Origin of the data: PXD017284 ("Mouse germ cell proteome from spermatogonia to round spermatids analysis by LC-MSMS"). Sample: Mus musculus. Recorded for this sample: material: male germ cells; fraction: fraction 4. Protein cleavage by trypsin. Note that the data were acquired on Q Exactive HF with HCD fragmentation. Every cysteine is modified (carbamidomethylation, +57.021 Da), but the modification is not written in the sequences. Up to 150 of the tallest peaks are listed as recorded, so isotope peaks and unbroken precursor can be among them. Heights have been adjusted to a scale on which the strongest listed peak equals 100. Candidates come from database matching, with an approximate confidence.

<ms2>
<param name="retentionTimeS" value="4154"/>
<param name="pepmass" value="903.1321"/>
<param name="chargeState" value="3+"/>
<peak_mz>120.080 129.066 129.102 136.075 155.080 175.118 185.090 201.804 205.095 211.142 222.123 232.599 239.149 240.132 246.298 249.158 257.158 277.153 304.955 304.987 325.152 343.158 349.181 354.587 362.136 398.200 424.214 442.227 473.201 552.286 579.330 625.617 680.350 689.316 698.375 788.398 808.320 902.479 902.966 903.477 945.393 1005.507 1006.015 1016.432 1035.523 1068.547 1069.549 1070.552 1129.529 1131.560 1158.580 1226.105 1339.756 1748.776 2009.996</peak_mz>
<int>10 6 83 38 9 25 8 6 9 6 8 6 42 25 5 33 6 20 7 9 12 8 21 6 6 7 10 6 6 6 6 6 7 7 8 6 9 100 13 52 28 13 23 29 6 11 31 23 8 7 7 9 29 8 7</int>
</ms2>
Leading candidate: KQPSGTVPLSVTAALQLAHSQEDSSR
Estimated probability: 90%
Modifications: none | Calculated monoisotopic mass: 2706.3937 Da | Precursor error: -7.1 ppm | Explained intensity: 32% | Bond coverage: 7 of 25 | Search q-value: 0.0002 | Protein: Polyhomeotic-like protein 2 (Phc2, Q9QWH1)
Annotated peaks: 120.080 = b_2-H2O++, 175.118 = y_1, 239.149 = b_2-H2O, 240.132 = b_2-NH3, 257.158 = b_2, 343.158 = int PSGT, 349.181 = y_3, 424.214 = b_4-NH3, 442.227 = int PSGTV, 473.201 = y_8++, 698.375 = b_7, 945.393 = y_8, 1005.507 = y_19++, 1006.015 = y_19++ 13C, 1016.432 = y_9, 1129.529 = y_10, 1226.105 = y_24++, 2009.996 = y_19